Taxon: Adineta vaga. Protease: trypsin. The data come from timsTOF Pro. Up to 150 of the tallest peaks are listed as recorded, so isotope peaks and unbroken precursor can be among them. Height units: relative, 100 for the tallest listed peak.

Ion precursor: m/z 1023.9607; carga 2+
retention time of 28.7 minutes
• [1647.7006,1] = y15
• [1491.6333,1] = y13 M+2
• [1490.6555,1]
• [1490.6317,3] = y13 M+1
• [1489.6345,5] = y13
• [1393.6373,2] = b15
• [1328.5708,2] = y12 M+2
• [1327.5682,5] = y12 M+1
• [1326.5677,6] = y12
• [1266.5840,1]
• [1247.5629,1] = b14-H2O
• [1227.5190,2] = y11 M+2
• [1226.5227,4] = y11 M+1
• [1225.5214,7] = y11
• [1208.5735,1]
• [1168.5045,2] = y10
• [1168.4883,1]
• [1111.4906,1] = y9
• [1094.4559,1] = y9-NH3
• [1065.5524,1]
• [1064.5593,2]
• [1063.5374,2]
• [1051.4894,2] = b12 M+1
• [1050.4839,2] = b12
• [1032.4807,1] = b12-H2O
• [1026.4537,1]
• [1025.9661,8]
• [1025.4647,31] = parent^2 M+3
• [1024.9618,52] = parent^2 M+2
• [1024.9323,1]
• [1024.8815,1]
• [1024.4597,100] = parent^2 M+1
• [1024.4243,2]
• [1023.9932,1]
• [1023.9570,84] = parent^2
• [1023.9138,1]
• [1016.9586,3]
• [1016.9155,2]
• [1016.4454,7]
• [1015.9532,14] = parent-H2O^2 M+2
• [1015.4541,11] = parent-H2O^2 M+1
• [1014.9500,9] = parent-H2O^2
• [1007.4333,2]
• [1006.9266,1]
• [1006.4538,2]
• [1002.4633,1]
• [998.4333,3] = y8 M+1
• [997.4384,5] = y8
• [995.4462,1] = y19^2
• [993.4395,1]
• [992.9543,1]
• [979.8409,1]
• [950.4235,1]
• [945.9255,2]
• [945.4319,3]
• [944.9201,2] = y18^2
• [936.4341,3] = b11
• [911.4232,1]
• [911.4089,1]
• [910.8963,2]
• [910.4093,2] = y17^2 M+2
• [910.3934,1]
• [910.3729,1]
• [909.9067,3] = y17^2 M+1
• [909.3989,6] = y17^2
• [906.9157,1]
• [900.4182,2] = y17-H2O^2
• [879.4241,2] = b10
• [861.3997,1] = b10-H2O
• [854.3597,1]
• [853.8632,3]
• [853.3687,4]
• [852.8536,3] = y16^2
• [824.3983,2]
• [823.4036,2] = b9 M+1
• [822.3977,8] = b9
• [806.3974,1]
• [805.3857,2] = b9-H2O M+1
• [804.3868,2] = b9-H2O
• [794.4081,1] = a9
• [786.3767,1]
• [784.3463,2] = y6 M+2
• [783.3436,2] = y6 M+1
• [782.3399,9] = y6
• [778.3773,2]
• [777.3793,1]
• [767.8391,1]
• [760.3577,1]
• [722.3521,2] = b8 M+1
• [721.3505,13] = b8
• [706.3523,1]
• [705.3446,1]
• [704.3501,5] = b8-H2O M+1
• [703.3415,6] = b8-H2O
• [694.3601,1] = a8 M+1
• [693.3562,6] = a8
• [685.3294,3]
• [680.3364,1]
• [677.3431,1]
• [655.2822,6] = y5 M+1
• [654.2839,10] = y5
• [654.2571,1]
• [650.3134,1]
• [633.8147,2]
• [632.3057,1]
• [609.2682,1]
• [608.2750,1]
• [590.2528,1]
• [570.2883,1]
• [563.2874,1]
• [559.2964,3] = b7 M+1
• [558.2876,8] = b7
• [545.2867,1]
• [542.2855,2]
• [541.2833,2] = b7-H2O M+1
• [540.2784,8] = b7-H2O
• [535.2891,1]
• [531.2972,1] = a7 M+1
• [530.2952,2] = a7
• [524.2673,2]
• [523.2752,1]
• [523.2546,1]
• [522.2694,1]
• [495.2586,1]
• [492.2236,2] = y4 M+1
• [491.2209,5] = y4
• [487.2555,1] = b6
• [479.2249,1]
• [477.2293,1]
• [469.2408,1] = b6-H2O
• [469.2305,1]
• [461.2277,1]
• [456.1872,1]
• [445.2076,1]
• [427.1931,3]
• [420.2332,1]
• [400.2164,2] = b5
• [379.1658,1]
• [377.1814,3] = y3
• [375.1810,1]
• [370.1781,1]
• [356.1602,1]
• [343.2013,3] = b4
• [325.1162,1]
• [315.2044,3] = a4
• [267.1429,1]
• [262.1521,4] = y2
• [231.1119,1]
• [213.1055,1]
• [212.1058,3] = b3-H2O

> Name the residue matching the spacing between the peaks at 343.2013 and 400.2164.
That is a gap of 57.0151, so it matches glycine (G) (residue mass 57.0215).

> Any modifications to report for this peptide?
The answer is no.

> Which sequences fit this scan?
GTAIGSAYTGGNSQQYNDSR
ID confidence: 0.99
Lower-ranked matches: none close